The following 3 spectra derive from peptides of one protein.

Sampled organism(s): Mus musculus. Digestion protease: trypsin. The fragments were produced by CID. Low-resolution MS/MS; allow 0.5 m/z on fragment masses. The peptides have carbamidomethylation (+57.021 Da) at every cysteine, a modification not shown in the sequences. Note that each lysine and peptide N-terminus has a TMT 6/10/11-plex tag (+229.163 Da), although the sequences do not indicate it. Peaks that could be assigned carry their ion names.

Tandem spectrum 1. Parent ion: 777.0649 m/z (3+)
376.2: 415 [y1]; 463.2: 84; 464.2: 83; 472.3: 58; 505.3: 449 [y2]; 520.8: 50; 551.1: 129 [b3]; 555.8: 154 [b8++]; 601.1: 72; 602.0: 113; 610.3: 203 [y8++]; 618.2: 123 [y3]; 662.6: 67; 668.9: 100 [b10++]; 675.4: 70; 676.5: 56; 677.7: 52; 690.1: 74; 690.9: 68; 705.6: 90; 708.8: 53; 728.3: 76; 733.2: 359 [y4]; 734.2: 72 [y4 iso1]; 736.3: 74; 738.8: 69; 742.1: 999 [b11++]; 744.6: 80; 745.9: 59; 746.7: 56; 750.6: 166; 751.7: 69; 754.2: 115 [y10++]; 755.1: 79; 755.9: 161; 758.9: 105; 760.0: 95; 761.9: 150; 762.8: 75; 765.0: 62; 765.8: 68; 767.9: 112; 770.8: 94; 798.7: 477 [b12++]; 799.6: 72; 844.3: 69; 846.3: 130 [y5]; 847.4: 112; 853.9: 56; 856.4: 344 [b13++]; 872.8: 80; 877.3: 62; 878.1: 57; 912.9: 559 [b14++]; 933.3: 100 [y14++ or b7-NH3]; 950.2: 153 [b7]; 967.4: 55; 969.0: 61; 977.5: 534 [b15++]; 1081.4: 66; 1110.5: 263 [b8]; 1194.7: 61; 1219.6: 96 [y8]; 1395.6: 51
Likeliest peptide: SFSPSSQCPEFLDLEK (99%)

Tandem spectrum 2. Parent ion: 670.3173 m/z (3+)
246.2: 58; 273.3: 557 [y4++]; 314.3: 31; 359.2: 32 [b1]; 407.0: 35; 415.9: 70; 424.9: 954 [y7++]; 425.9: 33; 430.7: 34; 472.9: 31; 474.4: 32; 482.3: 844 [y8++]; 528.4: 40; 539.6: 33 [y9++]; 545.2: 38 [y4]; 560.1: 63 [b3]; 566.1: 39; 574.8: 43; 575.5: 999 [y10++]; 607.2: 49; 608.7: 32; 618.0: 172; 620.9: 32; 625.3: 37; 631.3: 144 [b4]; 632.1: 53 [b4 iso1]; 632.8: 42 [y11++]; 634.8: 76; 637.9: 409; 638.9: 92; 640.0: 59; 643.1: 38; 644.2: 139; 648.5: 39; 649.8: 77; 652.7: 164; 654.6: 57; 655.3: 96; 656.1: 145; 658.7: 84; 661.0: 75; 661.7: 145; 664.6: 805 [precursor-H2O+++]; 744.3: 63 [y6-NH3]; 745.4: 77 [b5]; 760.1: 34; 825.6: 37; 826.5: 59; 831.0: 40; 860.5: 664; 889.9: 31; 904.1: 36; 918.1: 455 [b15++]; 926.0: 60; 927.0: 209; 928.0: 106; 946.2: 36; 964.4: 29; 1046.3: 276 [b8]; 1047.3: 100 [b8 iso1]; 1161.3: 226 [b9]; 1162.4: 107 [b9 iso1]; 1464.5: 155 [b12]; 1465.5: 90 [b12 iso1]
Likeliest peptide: ENSANDADDSTDTIRR (99%)

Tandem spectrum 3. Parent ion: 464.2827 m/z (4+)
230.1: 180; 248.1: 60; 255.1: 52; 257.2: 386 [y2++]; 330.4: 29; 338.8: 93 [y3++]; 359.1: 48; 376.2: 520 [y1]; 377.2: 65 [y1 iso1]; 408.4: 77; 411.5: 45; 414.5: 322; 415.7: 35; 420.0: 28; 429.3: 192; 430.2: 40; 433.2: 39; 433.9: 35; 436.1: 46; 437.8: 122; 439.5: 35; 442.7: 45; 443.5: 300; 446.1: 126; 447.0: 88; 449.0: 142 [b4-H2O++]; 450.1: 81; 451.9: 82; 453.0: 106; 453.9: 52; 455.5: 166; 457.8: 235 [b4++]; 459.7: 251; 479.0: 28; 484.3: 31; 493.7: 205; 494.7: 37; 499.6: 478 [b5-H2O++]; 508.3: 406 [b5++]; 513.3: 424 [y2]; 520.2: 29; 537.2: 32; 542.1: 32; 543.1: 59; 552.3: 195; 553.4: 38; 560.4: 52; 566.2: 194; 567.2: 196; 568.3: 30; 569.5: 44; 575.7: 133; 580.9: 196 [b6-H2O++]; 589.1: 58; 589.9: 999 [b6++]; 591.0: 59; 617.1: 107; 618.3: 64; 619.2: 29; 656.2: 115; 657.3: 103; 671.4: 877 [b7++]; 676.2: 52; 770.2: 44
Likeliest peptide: KVEVTYYHK (98%)

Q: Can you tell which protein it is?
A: Voltage-gated inwardly rectifying potassium channel KCNH7 (Kcnh7, Q9ER47).

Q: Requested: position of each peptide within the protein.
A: KVEVTYYHK (93-101), ENSANDADDSTDTIRR (903-918), SFSPSSQCPEFLDLEK (1101-1116).

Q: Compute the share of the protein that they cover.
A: 3% (41 of 1195 residues).